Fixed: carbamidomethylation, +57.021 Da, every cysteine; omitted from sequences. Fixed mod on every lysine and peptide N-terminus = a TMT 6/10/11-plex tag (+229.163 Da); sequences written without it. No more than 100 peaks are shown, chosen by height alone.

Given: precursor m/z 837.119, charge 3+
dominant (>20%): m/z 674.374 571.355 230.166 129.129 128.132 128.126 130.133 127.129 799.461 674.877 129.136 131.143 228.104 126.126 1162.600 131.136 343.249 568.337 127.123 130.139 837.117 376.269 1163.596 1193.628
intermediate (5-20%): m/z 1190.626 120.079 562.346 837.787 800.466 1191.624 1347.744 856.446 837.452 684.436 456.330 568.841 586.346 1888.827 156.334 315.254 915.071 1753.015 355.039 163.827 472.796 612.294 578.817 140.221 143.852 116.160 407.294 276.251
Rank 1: LIN[Deamidated]IDFTDPDESKWK (confidence 99%)
Calculated mass: 2508.3720 Da
Backbone bonds with an ion: 9 of 14
Protein: Prolyl endopeptidase (Prep, Q9QUR6)
Position in protein: 313-327
Protein's organism: Mus musculus
Precursor neutral mass: 2508.335 Da
Order taken from the database: F6-D8, P9-D10, E11-K13
Peak identities: imm. F at 120.079 | reporter ion at 126.126 | reporter ion at 127.123 | reporter ion at 127.129 | reporter ion at 128.126 | reporter ion at 128.132 | reporter ion at 129.129 | reporter ion at 129.136 | reporter ion at 130.133 | reporter ion at 130.139 | reporter ion at 131.136 | reporter ion at 131.143 | cleaved tag at 230.166 | a1 at 315.254 | b1 at 343.249 | y1 at 376.269 | b2 at 456.330 | y2 at 562.346 | y5²⁺ at 568.337 | y5²⁺+i at 568.841 | b3 at 571.355 | y7²⁺ at 674.374 | y7²⁺+i at 674.877 | b4 at 684.436 | b5 at 799.461 | b5+i at 800.466 | precursor³⁺ at 837.117 | precursor³⁺+i at 837.452 | precursor³⁺+2i at 837.787 | b8 at 1162.600 | b8+i at 1163.596 | y7 at 1347.744

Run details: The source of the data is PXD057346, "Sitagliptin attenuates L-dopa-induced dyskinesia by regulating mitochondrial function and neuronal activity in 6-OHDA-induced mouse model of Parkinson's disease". Species of origin: Mus musculus. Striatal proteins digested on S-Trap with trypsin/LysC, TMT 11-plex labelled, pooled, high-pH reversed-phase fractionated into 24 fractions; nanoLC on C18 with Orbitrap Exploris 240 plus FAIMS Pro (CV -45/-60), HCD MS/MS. Experimental condition: run type: fraction series; material: striatum; mixed conditions: vehicle + L-dopa and sitagliptin + L-dopa; fraction: fraction 03. The digesting enzyme was trypsin. Fragmentation by HCD; spectra measured on Orbitrap Exploris 240.